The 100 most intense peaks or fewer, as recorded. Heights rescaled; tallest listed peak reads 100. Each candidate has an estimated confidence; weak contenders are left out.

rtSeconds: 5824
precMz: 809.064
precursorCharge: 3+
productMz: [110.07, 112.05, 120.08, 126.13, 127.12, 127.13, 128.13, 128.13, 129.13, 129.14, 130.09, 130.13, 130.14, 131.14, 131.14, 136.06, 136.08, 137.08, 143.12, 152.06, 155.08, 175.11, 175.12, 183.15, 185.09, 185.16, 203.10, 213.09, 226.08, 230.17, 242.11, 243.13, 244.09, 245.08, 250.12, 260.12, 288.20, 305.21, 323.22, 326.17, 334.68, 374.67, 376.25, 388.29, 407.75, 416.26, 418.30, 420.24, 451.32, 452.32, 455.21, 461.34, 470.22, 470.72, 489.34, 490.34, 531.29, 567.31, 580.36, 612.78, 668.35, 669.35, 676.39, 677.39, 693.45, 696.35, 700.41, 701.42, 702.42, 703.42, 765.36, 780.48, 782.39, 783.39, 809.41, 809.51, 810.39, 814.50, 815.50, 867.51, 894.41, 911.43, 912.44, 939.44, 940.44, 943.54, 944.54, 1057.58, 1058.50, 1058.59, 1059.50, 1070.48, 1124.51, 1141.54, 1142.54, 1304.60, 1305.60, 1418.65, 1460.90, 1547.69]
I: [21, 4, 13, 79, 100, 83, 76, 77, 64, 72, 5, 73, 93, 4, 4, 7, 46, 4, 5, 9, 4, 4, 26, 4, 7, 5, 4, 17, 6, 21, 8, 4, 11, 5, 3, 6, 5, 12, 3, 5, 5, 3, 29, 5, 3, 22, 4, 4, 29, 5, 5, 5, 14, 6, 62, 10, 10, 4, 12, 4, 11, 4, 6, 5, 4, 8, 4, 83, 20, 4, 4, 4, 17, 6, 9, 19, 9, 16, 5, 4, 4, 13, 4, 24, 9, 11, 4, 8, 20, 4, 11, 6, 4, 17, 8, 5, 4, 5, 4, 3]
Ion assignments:
ion	m/z
tag reporter	127.12
tag reporter	130.14
b4	701.42
tag reporter	127.13
tag reporter	126.13
tag reporter	128.13
tag reporter	128.13
tag reporter	130.13
tag reporter	129.14
tag reporter	129.13
b2	489.34
imm Y	136.08
b1	376.25
y1	175.12
b13-NH3²⁺	939.44
y3	416.26
imm H	110.07
y8	1058.50
b4 iso1	702.42
y9-CH4SO	1141.54
internal PD	213.09
y6	782.39
b5	814.50
y7	911.43
imm F	120.08
cleaved tag	305.21
y5	668.35
b6	943.54
internal EN	244.09
y8 iso1	1059.50
y4	531.29
b2 iso1	490.34
b7	1057.58
y9-CH4SO iso1	1142.54
internal PD-CO	185.09
internal EN-H2O	226.08
y6 iso1	783.39
b5 iso1	815.50
y10-CH4SO	1304.60
a2	461.34
internal LPD	326.17
y2	288.20
y5²⁺	334.68
y11-CH4SO	1418.65
internal PDIE	455.21
tag reporter	131.14
y7 iso1	912.44
y10-CH4SO iso1	1305.60
tag reporter	131.14
b7 iso1	1058.59
y7-NH3	894.41
b6 iso1	944.54
internal IE	243.13
b4 iso2	703.42
imm Y iso1	137.08
y6-NH3	765.36
y5 iso1	669.35
y12-CH4SO	1547.69
Leading candidate: (+304.21)-ALPDIENYM(+15.99)FENHDQLR (almost certain, 99%)
Modified residues: a TMTpro tag on the N-terminus and oxidation on M9
Calculated monoisotopic mass: 2424.1705 Da
Intensity explained: 83%
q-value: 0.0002
Source protein: Protein unc-45 homolog B (UNC45B, Q8IWX7)
Protein positions: 762-778
Taxon: Homo sapiens
Observed mass: 2424.170 Da

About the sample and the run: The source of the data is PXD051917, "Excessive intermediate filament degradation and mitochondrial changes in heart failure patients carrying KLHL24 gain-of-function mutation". The sample analysed here came from Homo sapiens. Enzyme used for proteolysis: trypsin. Spectra were acquired by HCD fragmentation; the instrument was Orbitrap Exploris 480.